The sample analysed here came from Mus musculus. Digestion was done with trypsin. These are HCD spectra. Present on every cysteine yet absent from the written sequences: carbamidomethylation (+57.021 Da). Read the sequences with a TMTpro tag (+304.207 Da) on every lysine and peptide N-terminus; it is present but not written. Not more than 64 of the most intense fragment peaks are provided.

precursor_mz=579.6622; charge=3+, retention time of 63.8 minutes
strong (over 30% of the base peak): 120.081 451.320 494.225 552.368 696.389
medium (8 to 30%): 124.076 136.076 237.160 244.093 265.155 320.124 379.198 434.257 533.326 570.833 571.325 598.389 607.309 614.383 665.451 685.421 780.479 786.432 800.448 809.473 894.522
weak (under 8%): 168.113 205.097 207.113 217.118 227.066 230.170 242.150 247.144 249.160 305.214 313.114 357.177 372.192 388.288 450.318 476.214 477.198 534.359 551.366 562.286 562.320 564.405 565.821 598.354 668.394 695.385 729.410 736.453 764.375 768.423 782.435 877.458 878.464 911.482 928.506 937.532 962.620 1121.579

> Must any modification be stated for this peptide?
No, none to report.

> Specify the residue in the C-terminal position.
K, that is, lysine.

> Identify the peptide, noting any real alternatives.
EVYLQDSFK
Certainty: 99%

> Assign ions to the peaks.
120.081	imm. F
136.076	imm. Y
242.150	int LQ
244.093	int QD
305.214	intact tag
357.177	int LQD
434.257	b1+
451.320	y1+
533.326	b2+
598.389	y2+
668.394	a3+
685.421	y3+
696.389	b3+
782.435	y4-H2O+
800.448	y4+
809.473	b4+
911.482	y5-NH3+
928.506	y5+
937.532	b5+
1121.579	b7-H2O+

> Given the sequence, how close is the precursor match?
The calculated m/z comes out at 579.6620, for an error of +0.3 ppm.

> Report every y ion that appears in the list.
y1, y2, y3, y4 and y5.

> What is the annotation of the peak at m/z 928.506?
It is y5+ at m/z 928.506: the last 5 residues (QDSFK), charge 1+.